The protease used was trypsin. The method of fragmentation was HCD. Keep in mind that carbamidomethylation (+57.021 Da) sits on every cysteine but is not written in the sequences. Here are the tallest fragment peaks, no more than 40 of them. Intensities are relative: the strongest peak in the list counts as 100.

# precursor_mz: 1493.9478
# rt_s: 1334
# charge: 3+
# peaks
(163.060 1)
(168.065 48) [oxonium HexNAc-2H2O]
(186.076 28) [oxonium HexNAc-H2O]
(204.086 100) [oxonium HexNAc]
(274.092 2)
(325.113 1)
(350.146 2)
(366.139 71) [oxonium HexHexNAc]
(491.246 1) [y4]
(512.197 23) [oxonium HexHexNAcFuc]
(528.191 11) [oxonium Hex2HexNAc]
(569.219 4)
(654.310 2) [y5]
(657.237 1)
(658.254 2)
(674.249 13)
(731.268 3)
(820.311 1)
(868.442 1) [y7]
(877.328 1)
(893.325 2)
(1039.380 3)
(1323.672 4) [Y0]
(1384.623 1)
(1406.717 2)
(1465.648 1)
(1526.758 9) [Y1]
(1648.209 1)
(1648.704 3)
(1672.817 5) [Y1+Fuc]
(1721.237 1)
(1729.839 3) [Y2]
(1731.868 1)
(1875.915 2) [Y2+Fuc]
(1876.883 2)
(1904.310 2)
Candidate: IVNETLYENTK with an N-glycan of about 3156 Da, composition not settled - 0.90